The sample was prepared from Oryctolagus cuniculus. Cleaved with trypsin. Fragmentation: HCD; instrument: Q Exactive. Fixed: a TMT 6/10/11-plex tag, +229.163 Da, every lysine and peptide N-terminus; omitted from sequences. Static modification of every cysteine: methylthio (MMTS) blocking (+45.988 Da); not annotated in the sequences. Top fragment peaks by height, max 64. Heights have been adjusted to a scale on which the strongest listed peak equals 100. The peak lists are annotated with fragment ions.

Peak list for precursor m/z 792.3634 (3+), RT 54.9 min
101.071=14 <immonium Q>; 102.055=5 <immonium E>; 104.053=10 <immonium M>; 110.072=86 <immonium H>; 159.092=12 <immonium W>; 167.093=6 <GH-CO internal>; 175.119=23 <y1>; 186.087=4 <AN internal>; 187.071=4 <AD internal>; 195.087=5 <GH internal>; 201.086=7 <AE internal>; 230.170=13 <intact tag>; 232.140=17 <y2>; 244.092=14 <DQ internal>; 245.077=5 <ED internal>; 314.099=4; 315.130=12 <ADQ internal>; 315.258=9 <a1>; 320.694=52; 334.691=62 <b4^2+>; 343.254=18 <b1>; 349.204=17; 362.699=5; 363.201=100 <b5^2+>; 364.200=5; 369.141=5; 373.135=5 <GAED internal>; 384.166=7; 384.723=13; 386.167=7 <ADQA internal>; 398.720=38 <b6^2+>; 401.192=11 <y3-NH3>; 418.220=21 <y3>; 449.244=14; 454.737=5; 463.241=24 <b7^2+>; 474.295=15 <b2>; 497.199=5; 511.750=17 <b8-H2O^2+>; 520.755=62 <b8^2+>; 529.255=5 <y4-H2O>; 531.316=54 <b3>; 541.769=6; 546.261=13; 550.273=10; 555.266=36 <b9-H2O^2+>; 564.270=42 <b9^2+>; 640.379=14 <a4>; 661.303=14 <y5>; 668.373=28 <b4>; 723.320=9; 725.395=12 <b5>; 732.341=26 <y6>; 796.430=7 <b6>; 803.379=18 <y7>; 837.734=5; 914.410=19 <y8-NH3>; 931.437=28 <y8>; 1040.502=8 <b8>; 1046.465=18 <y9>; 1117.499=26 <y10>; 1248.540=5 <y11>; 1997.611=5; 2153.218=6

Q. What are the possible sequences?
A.
#1 LMGHGAEDSMADQAANEWGR (near certain)

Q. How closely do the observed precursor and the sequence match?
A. Theoretical m/z = 792.3617, thus error = +2.1 ppm.

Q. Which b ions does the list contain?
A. b1, b2, b3, b4, b5, b6, b7, b8 and b9.